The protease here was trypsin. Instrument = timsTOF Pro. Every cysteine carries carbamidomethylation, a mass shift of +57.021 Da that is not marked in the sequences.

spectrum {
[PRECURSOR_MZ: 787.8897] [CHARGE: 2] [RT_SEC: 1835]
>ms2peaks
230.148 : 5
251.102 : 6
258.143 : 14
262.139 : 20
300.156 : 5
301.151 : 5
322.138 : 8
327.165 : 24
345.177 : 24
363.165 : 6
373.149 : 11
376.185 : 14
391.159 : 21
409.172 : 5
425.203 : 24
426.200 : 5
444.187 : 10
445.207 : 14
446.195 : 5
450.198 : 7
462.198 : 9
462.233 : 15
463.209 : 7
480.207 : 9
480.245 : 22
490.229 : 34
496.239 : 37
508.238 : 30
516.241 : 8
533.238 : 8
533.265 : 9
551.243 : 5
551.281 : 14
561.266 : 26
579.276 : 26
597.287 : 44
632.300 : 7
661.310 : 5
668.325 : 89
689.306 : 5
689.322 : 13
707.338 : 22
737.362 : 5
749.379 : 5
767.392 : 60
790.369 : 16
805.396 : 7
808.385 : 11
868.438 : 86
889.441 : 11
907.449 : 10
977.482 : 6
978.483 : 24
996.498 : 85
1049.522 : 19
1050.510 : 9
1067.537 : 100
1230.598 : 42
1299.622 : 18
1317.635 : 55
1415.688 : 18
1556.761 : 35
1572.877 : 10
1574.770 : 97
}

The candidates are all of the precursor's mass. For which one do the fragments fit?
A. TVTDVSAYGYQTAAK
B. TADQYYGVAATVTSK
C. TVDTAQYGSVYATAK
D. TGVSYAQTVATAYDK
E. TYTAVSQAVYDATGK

Candidate D. Matched b and y fragment ions: 1 for A, 1 for B, 2 for C, 20 for D and 1 for E.

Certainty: 0.99
Peak identities:
a(3): 230.15
internal SY: 251.10
b(3): 258.14
y(2): 262.14
internal AQT: 301.15
internal SYA: 322.14
b(4)-H2O: 327.17
b(4): 345.18
internal YAQ: 363.17
y(3): 425.20
internal SYAQ: 450.20
a(5): 480.25
b(5)-H2O: 490.23
y(4): 496.24
b(5): 508.24
a(6): 551.28
b(6)-H2O: 561.27
b(6): 579.28
y(5): 597.29
y(6): 668.33
b(7)-H2O: 689.32
b(7): 707.34
y(14)++: 737.36
y(7)-H2O: 749.38
y(7): 767.39
b(8)-H2O: 790.37
b(8): 808.39
y(8): 868.44
b(9)-H2O: 889.44
b(9): 907.45
b(10): 978.48
y(9): 996.50
y(10)-H2O: 1049.52
y(10)-NH3: 1050.51
y(10): 1067.54
y(11): 1230.60
y(12)-H2O: 1299.62
y(12): 1317.64
p: 1574.77